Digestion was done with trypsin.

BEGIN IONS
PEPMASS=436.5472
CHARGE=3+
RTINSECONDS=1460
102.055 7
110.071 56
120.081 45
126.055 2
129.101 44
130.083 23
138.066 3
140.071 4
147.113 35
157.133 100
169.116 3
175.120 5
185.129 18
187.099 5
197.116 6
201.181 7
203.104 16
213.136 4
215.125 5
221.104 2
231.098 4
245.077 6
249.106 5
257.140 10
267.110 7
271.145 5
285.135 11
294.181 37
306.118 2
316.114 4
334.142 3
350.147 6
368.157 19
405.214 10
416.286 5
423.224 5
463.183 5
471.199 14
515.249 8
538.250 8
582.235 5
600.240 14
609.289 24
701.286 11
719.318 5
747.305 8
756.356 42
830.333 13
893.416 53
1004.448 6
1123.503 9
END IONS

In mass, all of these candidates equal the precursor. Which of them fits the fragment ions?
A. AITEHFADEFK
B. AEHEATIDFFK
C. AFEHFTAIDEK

(A)
Per candidate, the matched b and y ions number 9 for A, 2 for B and 1 for C.

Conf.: very strong
Ion assignments: y(1) 147.113, y(2) 294.181, y(3) 423.224, y(4) 538.250, y(5) 609.289, y(6) 756.356, y(7) 893.416, y(9) 1123.503, b(2) 185.129, y(1)-H2O 129.101, y(3)-H2O 405.214, y(8)-H2O 1004.448, a(2) 157.133, int. TE-CO 203.104, int. TE 231.098, int. DE 245.077, int. HF-CO 257.140, int. EH 267.110, int. HF 285.135, int. ADE 316.114, int. FAD 334.142, int. TEH-H2O 350.147, int. TEH 368.157, int. FADE 463.183, int. HFAD 471.199, imm. E 102.055, imm. H 110.071, imm. F 120.081